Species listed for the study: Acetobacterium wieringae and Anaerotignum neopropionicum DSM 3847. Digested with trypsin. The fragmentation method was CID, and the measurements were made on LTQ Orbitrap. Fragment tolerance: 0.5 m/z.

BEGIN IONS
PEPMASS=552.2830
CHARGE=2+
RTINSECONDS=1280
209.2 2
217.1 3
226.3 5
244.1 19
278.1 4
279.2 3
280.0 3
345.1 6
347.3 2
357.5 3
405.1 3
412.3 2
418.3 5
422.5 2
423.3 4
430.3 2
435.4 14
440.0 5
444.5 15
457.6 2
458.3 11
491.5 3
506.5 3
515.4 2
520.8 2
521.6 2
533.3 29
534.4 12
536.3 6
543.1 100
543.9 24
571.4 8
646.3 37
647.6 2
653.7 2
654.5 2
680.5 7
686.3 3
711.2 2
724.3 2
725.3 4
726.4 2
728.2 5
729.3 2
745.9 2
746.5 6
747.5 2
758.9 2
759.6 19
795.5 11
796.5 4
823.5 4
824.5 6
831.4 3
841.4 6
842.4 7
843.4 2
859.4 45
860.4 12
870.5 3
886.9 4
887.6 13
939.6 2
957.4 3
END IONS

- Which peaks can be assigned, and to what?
  543.1: precursor-H2O(2+); 646.3: y6; 533.3: y5; 759.6: y7; 444.5: y8(2+); 435.4: y8-H2O(2+); 887.6: y8; 534.4: y5 M+1; 458.3: b4; 571.4: b5; 345.1: b3; 418.3: y4; 870.5: y8-NH3; 686.3: b6; 217.1: b2; 430.3: a4; 515.4: y5-H2O; 347.3: y3

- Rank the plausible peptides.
  TDQLIDAAEK (99%)